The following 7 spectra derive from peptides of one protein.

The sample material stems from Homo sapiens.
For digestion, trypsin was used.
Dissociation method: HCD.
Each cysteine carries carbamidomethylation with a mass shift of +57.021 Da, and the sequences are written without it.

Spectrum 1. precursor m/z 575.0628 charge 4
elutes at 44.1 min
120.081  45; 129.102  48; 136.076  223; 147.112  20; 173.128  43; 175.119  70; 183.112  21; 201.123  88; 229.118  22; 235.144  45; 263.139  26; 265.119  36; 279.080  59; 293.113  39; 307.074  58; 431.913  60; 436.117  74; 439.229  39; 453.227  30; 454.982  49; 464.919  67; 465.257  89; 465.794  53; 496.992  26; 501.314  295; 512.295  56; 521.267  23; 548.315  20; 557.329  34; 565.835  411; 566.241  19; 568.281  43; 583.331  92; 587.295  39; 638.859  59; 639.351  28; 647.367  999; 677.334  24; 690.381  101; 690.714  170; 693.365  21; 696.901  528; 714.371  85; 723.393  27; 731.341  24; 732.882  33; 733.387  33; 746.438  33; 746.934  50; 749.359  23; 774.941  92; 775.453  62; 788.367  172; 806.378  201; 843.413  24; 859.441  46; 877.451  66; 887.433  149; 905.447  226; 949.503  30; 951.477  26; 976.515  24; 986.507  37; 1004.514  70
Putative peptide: EVGRGSYGVVYEAVIRKTSAR
ID confidence: 0.99
Peak assignments:
| m/z | ion |
|---|---|
| 136.076 | immonium Y |
| 175.119 | y1+ |
| 201.123 | a2+ |
| 229.118 | b2+ |
| 235.144 | int VY-CO |
| 263.139 | int VY |
| 265.119 | int YE-CO |
| 293.113 | int YE |
| 431.913 | y11+++ |
| 453.227 | b9++ |
| 465.794 | y8++ |
| 501.314 | y9++ |
| 565.835 | y10++ |
| 568.281 | b6-H2O+ |
| 638.859 | y11-NH3++ |
| 647.367 | y11++ |
| 690.381 | y19+++ |
| 690.714 | y19+++ M+1 |
| 696.901 | y12++ |
| 731.341 | b7-H2O+ |
| 746.438 | y13++ |
| 746.934 | y13++ M+1 |
| 749.359 | b7+ |
| 774.941 | y14++ |
| 788.367 | b8-H2O+ |
| 806.378 | b8+ |
| 877.451 | a9+ |
| 887.433 | b9-H2O+ |
| 905.447 | b9+ |
| 976.515 | a10+ |
| 986.507 | b10-H2O+ |
| 1004.514 | b10+ |

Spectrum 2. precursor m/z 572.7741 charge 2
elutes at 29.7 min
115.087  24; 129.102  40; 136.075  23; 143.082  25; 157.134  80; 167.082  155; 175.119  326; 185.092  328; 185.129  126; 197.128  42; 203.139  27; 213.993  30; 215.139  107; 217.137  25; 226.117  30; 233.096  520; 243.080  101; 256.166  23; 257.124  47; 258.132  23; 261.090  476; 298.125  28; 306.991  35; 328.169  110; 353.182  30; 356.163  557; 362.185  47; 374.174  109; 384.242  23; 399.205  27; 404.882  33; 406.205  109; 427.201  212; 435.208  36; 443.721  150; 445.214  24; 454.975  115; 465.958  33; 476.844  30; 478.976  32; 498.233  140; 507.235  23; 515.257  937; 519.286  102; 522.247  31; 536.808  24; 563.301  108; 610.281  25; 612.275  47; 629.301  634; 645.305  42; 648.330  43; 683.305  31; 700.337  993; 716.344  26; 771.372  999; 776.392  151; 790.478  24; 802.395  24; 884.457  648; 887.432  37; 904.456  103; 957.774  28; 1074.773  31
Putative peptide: EMLAANPQDR
ID confidence: 0.99
Peak assignments:
| m/z | ion |
|---|---|
| 115.087 | int AA-CO |
| 143.082 | int AA |
| 157.134 | int LA-CO |
| 175.119 | y1+ |
| 185.129 | int LA |
| 226.117 | int PQ |
| 233.096 | a2+ |
| 243.080 | b2-H2O+ |
| 256.166 | int LAA |
| 257.124 | int AAN |
| 261.090 | b2+ |
| 356.163 | b3-H2O+ |
| 374.174 | b3+ |
| 427.201 | b4-H2O+ |
| 445.214 | b4+ |
| 498.233 | b5-H2O+ |
| 515.257 | y4+ |
| 612.275 | b6-H2O+ |
| 629.301 | y5+ |
| 683.305 | y6-NH3+ |
| 700.337 | y6+ |
| 771.372 | y7+ |
| 884.457 | y8+ |

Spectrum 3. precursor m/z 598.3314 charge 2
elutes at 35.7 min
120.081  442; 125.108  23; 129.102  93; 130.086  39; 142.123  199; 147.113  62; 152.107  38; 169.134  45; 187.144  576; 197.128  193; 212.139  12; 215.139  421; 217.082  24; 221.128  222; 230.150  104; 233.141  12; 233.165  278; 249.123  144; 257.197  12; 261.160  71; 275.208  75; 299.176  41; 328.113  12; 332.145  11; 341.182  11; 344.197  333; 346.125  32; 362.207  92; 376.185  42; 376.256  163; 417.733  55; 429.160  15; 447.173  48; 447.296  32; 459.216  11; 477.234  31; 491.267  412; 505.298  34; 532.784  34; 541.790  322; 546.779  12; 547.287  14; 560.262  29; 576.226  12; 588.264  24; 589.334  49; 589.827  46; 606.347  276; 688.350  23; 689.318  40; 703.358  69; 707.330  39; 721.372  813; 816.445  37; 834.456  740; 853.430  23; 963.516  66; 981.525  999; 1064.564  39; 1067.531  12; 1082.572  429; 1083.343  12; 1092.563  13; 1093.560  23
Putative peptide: ITFIDTETKK
ID confidence: 0.99
Peak assignments:
| m/z | ion |
|---|---|
| 120.081 | immonium F |
| 129.102 | y1-H2O+ |
| 130.086 | y1-NH3+ |
| 147.113 | y1+ |
| 187.144 | a2+ |
| 197.128 | b2-H2O+ |
| 212.139 | int TK-H2O |
| 215.139 | b2+ |
| 217.082 | int DT |
| 221.128 | int TF-CO |
| 230.150 | int TK |
| 233.165 | int FI-CO |
| 249.123 | int TF |
| 257.197 | y2-H2O+ |
| 261.160 | int FI |
| 275.208 | y2+ |
| 328.113 | int DTE-H2O |
| 332.145 | int TET |
| 344.197 | b3-H2O+ |
| 346.125 | int DTE |
| 362.207 | b3+ |
| 376.185 | int FID |
| 376.256 | y3+ |
| 417.733 | y7++ |
| 447.173 | int DTET |
| 477.234 | int TFID |
| 491.267 | y8++ |
| 505.298 | y4+ |
| 532.784 | y9-H2O++ |
| 541.790 | y9++ |
| 606.347 | y5+ |
| 703.358 | y6-H2O+ |
| 721.372 | y6+ |
| 816.445 | y7-H2O+ |
| 834.456 | y7+ |
| 963.516 | y8-H2O+ |
| 981.525 | y8+ |
| 1064.564 | y9-H2O+ |
| 1082.572 | y9+ |

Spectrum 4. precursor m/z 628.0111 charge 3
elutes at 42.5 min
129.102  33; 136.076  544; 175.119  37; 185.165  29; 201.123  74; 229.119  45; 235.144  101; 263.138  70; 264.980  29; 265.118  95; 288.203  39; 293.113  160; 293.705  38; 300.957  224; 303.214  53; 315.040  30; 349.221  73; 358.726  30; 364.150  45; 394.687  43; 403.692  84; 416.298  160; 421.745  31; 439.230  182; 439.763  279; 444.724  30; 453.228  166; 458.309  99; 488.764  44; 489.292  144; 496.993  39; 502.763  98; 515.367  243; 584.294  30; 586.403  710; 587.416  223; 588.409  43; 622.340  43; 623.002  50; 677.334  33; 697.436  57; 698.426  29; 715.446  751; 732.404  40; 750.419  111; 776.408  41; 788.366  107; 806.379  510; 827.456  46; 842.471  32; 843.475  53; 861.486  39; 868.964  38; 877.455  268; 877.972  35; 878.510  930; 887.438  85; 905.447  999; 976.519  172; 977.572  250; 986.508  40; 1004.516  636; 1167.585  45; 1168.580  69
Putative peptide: EVGRGSYGVVYEAVIRK
ID confidence: 0.99
Peak assignments:
| m/z | ion |
|---|---|
| 129.102 | y1-H2O+ |
| 136.076 | immonium Y |
| 201.123 | a2+ |
| 229.119 | b2+ |
| 235.144 | int VY-CO |
| 263.138 | int VY |
| 265.118 | int YE-CO |
| 293.113 | int YE |
| 293.705 | y5++ |
| 303.214 | y2+ |
| 349.221 | y6-H2O++ |
| 364.150 | int YEA |
| 394.687 | b8-H2O++ |
| 403.692 | b8++ |
| 416.298 | y3+ |
| 439.763 | y7++ |
| 453.228 | b9++ |
| 489.292 | y8++ |
| 502.763 | b10++ |
| 515.367 | y4+ |
| 584.294 | b11++ |
| 586.403 | y5+ |
| 622.340 | prec-NH3+++ |
| 697.436 | y6-H2O+ |
| 698.426 | y6-NH3+ |
| 715.446 | y6+ |
| 788.366 | b8-H2O+ |
| 806.379 | b8+ |
| 827.456 | y15++ |
| 861.486 | y7-NH3+ |
| 877.455 | a9+ |
| 878.510 | y7+ |
| 887.438 | b9-H2O+ |
| 905.447 | b9+ |
| 976.519 | a10+ |
| 977.572 | y8+ |
| 986.508 | b10-H2O+ |
| 1004.516 | b10+ |
| 1167.585 | b11+ |

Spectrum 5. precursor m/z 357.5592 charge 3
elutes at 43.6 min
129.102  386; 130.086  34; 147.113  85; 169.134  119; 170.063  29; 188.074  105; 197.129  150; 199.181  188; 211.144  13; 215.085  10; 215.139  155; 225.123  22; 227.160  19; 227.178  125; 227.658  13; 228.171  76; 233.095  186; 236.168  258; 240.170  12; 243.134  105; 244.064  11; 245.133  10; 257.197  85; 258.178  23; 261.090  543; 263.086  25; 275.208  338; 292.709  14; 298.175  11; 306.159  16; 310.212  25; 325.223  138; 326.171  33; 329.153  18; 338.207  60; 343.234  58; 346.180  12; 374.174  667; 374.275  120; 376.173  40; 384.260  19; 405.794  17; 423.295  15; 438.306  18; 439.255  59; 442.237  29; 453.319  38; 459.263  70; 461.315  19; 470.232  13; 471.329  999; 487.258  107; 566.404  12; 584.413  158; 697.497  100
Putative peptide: MELLIPVKK
ID confidence: 0.99
Peak assignments:
| m/z | ion |
|---|---|
| 129.102 | y1-H2O+ |
| 130.086 | y1-NH3+ |
| 147.113 | y1+ |
| 169.134 | int PV-CO |
| 197.129 | int PV |
| 211.144 | int IP |
| 215.139 | int EL-CO |
| 225.123 | int EL-H2O |
| 228.171 | int VK |
| 233.095 | a2+ |
| 236.168 | y4++ |
| 243.134 | int EL |
| 257.197 | y2-H2O+ |
| 258.178 | y2-NH3+ |
| 261.090 | b2+ |
| 275.208 | y2+ |
| 292.709 | y5++ |
| 310.212 | int IPV |
| 325.223 | int PVK |
| 346.180 | a3+ |
| 374.174 | b3+ |
| 374.275 | y3+ |
| 405.794 | y7++ |
| 423.295 | int LIPV |
| 438.306 | int IPVK |
| 453.319 | y4-H2O+ |
| 459.263 | a4+ |
| 471.329 | y4+ |
| 487.258 | b4+ |
| 584.413 | y5+ |
| 697.497 | y6+ |

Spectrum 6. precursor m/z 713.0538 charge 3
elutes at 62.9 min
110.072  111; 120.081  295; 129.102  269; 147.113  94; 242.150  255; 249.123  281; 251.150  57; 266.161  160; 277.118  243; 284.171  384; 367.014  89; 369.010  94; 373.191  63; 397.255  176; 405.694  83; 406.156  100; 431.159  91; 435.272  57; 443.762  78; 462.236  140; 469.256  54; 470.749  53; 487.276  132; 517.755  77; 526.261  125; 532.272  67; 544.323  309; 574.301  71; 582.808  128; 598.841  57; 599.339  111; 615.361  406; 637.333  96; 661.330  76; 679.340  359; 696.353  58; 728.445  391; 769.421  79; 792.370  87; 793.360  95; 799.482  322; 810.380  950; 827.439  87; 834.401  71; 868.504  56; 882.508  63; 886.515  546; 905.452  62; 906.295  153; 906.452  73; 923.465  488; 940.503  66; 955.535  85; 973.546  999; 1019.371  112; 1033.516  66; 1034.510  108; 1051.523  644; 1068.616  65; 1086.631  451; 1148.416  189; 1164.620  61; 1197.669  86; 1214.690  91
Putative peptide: KTNTSFMLQLSSALAFLHK
ID confidence: 0.99
Peak assignments:
| m/z | ion |
|---|---|
| 110.072 | immonium H |
| 120.081 | immonium F |
| 129.102 | y1-H2O+ |
| 147.113 | y1+ |
| 242.150 | int LQ |
| 251.150 | int LH |
| 266.161 | y2-H2O+ |
| 284.171 | y2+ |
| 373.191 | int MLQ |
| 397.255 | y3+ |
| 405.694 | b7++ |
| 443.762 | y8++ |
| 462.236 | b8++ |
| 469.256 | int AFLH |
| 487.276 | y9++ |
| 517.755 | b9-NH3++ |
| 526.261 | b9++ |
| 532.272 | b5+ |
| 544.323 | y4+ |
| 582.808 | b10++ |
| 598.841 | y11-H2O++ |
| 599.339 | y11-NH3++ |
| 615.361 | y5+ |
| 661.330 | b6-H2O+ |
| 679.340 | b6+ |
| 696.353 | b13-H2O++ |
| 728.445 | y6+ |
| 792.370 | b7-H2O+ |
| 793.360 | b7-NH3+ |
| 799.482 | y7+ |
| 810.380 | b7+ |
| 868.504 | y8-H2O+ |
| 886.515 | y8+ |
| 905.452 | b8-H2O+ |
| 923.465 | b8+ |
| 955.535 | y9-H2O+ |
| 973.546 | y9+ |
| 1033.516 | b9-H2O+ |
| 1051.523 | b9+ |
| 1068.616 | y10-H2O+ |
| 1086.631 | y10+ |
| 1197.669 | y11-NH3+ |
| 1214.690 | y11+ |

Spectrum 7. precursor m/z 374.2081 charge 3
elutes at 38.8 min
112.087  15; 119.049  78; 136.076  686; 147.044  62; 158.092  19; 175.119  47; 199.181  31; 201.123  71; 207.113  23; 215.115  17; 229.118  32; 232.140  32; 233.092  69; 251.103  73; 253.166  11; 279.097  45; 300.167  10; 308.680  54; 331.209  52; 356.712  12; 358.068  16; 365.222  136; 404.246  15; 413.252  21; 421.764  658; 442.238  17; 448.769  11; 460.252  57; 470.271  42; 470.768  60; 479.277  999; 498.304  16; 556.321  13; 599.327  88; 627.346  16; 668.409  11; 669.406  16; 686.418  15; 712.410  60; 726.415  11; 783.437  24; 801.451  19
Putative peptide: YDLIREVGR
ID confidence: 0.99
Peak assignments:
| m/z | ion |
|---|---|
| 112.087 | immonium R-NH3 |
| 136.076 | immonium Y |
| 158.092 | y1-NH3+ |
| 175.119 | y1+ |
| 201.123 | int DL-CO |
| 215.115 | y2-NH3+ |
| 229.118 | int DL |
| 232.140 | y2+ |
| 251.103 | a2+ |
| 279.097 | b2+ |
| 300.167 | y5-NH3++ |
| 308.680 | y5++ |
| 331.209 | y3+ |
| 356.712 | y6-NH3++ |
| 365.222 | y6++ |
| 413.252 | y7-NH3++ |
| 421.764 | y7++ |
| 442.238 | y4-H2O+ |
| 460.252 | y4+ |
| 470.271 | y8-H2O++ |
| 470.768 | y8-NH3++ |
| 479.277 | y8++ |
| 498.304 | int DLIR |
| 599.327 | y5-NH3+ |
| 712.410 | y6-NH3+ |

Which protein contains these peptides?
Serine/threonine-protein kinase PDIK1L (PDIK1L, Q8N165).

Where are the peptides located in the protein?
YDLIREVGR (8-16), EVGRGSYGVVYEAVIRK (13-29), EVGRGSYGVVYEAVIRKTSAR (13-33), KTNTSFMLQLSSALAFLHK (139-157), ITFIDTETKK (254-263), MELLIPVKK (289-297), EMLAANPQDR (310-319).

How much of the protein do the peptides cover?
74 of 341 residues; coverage 22%.